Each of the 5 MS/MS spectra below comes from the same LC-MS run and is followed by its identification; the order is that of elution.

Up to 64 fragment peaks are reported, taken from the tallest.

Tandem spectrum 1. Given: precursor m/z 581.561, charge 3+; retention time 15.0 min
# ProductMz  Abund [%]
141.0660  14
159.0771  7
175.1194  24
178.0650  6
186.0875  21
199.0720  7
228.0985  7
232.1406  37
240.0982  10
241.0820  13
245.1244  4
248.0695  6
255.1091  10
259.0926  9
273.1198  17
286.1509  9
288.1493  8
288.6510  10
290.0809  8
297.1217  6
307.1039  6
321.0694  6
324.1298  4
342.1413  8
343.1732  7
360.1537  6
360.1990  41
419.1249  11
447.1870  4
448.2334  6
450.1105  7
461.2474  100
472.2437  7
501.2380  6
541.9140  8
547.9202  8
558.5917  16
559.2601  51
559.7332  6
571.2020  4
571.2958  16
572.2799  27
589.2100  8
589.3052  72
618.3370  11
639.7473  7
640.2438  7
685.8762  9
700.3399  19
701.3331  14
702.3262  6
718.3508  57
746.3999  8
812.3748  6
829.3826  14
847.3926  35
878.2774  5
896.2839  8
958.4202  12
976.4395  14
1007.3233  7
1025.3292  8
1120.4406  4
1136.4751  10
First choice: GGASSSC(cam)C(cam)EEEQTQGR (99%)
Modified residues: carbamidomethylation on C7 and carbamidomethylation on C8
Fragment assignments:
ion	m/z
internal AS-H2O	141.0660
internal AS	159.0771
y1	175.1194
b3	186.0875
y2	232.1406
internal EE-H2O	241.0820
a4	245.1244
internal SC(cam)	248.0695
b4-H2O	255.1091
internal EE	259.0926
b4	273.1198
y5-H2O++	286.1509
internal C(cam)E	290.0809
internal C(cam)C(cam)	321.0694
b5-H2O	342.1413
y3-NH3	343.1732
b5	360.1537
y3	360.1990
internal C(cam)EE	419.1249
b6	447.1870
internal C(cam)C(cam)E	450.1105
y4	461.2474
y9-H2O++	559.7332
y5-H2O	571.2958
y5-NH3	572.2799
b7-H2O	589.2100
y5	589.3052
y10-H2O++	639.7473
y10-NH3++	640.2438
y6-H2O	700.3399
y6	718.3508
y7-H2O	829.3826
y7	847.3926
b9-H2O	878.2774
b9	896.2839
y8-H2O	958.4202
y8	976.4395
b10-H2O	1007.3233
b10	1025.3292
y9	1136.4751

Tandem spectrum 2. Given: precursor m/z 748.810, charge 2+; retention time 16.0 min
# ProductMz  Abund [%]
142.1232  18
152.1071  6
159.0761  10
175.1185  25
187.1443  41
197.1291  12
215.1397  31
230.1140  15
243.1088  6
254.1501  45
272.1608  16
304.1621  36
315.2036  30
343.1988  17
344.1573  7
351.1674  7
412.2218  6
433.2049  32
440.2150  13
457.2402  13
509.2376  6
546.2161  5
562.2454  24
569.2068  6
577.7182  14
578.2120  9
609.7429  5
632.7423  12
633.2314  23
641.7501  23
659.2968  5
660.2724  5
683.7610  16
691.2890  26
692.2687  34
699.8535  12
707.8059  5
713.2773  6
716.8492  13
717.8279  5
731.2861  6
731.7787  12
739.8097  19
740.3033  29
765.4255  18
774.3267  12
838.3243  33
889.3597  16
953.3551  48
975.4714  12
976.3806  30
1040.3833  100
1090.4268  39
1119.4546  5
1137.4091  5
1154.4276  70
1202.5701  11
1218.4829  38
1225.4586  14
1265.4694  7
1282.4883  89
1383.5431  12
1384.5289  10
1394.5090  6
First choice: LTGANSDM(ox)EEEER (99%)
Modified residues: oxidation on M8
Fragment assignments:
ion	m/z
internal TG	159.0761
y1	175.1185
a2	187.1443
b2-H2O	197.1291
b2	215.1397
internal TGA	230.1140
internal GAN	243.1088
b3-H2O	254.1501
b3	272.1608
y2	304.1621
a4	315.2036
b4	343.1988
internal TGAN	344.1573
y3	433.2049
b5-NH3	440.2150
b5	457.2402
y4	562.2454
y9-NH3++	569.2068
y9++	577.7182
y11-H2O++	632.7423
y11-NH3++	633.2314
y11++	641.7501
b7	659.2968
y12-CH4SO++	660.2724
y12-NH3++	683.7610
y5	691.2890
y12++	692.2687
parent-H2O++	739.8097
parent-NH3++	740.3033
y6-CH4SO	774.3267
y6	838.3243
y7-CH4SO	889.3597
y7	953.3551
y8-CH4SO	976.3806
y8	1040.3833
y9-CH4SO	1090.4268
y9-NH3	1137.4091
y9	1154.4276
y11-CH4SO	1218.4829
y10	1225.4586
y11-NH3	1265.4694
y11	1282.4883
y12	1383.5431

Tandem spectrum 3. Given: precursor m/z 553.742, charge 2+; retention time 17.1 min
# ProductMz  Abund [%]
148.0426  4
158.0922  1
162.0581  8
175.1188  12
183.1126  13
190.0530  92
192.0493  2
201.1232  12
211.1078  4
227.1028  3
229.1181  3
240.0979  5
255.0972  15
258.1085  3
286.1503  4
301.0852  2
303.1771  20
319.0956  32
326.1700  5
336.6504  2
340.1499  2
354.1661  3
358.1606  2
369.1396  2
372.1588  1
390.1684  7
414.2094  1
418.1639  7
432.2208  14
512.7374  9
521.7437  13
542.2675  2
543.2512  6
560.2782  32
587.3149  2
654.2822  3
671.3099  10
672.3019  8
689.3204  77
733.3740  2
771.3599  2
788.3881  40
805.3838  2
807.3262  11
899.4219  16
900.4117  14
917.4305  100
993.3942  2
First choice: (ac)-M(ox)EVEQEQR (99%)
Modified residues: acetylation on the N-terminus and oxidation on M1
Fragment assignments:
ion	m/z
y1-NH3	158.0922
a1	162.0581
y1	175.1188
b1	190.0530
internal EV-CO	201.1232
internal EV-H2O	211.1078
internal EV	229.1181
internal EQ-H2O	240.0979
b2-CH4SO	255.0972
internal EQ	258.1085
y2-NH3	286.1503
b2-H2O	301.0852
y2	303.1771
b2	319.0956
y5-NH3++	336.6504
internal EVE-H2O	340.1499
b3-CH4SO	354.1661
internal EVE	358.1606
a3	390.1684
y3-H2O	414.2094
b3	418.1639
y3	432.2208
parent-CH4SO++	521.7437
y4-H2O	542.2675
y4-NH3	543.2512
y4	560.2782
y5-H2O	671.3099
y5	689.3204
y6-NH3	771.3599
y6	788.3881
y7-H2O	899.4219
y7-NH3	900.4117
y7	917.4305

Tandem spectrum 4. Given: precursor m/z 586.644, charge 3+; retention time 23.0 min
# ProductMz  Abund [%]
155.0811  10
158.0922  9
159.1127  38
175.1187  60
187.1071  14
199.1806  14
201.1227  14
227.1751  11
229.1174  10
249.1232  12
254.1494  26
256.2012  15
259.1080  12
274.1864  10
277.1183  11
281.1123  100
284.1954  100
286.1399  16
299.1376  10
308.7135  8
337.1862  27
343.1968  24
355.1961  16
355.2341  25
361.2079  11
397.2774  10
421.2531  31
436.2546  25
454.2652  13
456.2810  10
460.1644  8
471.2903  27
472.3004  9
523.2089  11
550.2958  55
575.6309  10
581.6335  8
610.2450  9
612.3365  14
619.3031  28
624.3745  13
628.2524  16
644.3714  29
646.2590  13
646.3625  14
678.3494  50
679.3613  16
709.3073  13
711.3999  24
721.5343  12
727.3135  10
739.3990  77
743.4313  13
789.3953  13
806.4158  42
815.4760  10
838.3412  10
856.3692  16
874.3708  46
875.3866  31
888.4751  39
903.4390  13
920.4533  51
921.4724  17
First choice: PGVTVK(ac)DVNQQEFVR (99%)
Modified residues: acetylation on K6
Fragment assignments:
ion	m/z
b2	155.0811
y1-NH3	158.0922
y1	175.1187
b3	254.1494
y2	274.1864
b4-H2O	337.1862
b4	355.1961
y3	421.2531
b5-H2O	436.2546
b5	454.2652
y4	550.2958
b6	624.3745
y5	678.3494
a7	711.3999
b7	739.3990
y6-NH3	789.3953
y6	806.4158
y7-NH3	903.4390
y7	920.4533

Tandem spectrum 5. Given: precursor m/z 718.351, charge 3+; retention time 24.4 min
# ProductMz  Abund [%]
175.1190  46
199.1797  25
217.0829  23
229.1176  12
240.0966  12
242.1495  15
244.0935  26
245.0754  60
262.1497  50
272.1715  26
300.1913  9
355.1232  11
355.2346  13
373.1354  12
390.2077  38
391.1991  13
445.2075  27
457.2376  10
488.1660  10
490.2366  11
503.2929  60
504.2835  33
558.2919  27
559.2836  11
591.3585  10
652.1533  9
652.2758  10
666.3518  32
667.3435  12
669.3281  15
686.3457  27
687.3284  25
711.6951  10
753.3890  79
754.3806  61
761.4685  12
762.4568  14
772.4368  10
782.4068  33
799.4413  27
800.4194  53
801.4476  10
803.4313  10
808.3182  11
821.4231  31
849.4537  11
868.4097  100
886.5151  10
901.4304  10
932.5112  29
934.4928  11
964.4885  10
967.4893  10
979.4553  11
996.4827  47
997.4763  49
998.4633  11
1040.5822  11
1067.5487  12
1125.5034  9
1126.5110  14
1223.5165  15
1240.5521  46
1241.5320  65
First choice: TSQQLQ(deam)LIDEQDSYIQSR (95%)
Modified residues: deamidation on Q6
Fragment assignments:
ion	m/z
y1	175.1190
internal DE-CO	217.0829
internal ID	229.1176
internal QL	242.1495
internal QD	244.0935
internal DE	245.0754
y2	262.1497
internal DEQ-H2O	355.1232
internal DEQ	373.1354
y3	390.2077
b4	445.2075
internal SQQL	457.2376
y8-NH3++	490.2366
y4	503.2929
b5	558.2919
y5	666.3518
b6-H2O	669.3281
b6	687.3284
y6	753.3890
b7-H2O	782.4068
b7	800.4194
y7	868.4097
y8-NH3	979.4553
y8	996.4827
y9	1125.5034
y10-NH3	1223.5165
y10	1240.5521

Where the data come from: The sample was taken from Homo sapiens. Conditions of this sample: run type: fraction series; strain: Jurkat; material: cell lysate; extract: ubiquitinated peptides (COFRADIC enrichment); method: Q Exactive. The proteins underwent trypsin digestion. The fragmentation method was HCD.